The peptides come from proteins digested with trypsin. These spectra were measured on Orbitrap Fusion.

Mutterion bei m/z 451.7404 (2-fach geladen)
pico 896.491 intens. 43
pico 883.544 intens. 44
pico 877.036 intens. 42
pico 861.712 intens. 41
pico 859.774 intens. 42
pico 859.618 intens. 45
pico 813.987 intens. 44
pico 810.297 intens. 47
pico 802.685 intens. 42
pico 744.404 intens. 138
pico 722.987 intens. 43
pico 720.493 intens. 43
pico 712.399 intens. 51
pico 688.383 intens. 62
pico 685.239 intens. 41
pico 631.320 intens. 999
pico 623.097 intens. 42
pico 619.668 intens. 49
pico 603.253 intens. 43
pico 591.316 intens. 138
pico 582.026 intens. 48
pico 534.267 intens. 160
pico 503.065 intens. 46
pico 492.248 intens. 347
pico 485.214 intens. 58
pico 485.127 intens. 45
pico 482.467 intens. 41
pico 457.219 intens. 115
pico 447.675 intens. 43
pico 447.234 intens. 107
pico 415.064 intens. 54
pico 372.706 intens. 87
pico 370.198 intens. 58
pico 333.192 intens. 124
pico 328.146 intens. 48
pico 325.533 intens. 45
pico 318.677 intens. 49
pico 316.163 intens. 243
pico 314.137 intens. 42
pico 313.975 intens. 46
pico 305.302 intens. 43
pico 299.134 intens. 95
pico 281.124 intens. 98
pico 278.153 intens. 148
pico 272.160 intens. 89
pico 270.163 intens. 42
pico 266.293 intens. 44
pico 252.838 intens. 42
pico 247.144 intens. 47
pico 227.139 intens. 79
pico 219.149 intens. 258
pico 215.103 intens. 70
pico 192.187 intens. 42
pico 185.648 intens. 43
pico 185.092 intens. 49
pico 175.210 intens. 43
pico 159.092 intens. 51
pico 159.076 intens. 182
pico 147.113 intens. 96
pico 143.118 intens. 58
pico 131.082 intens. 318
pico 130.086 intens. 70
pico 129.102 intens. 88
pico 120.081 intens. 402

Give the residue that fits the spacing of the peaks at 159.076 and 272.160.
Subtraction gives 113.084, which matches the residue mass of leucine or isoleucine (L/I) (113.084).

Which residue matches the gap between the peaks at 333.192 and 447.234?
The spacing of 114.042 matches asparagine (N), whose residue mass is 114.043.

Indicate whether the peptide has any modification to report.
No, nothing to report.

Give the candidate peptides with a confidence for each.
SALPSNWK [99%]

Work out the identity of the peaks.
631.320 (y5); 131.082 (a2); 316.163 (y5^2); 159.076 (b2); 534.267 (y4); 744.404 (y6); 333.192 (y2); 447.234 (y3); 281.124 (internal PSN-H2O); 147.113 (y1); 299.134 (internal PSN); 272.160 (b3); 129.102 (y1-H2O); 372.706 (y6^2); 130.086 (y1-NH3); 485.214 (internal PSNW); 159.092 (imm. W); 185.092 (internal PS)

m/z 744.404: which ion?
The peak at m/z 744.404 comes from y6, that is, the last 6 residues (LPSNWK), charge 1+.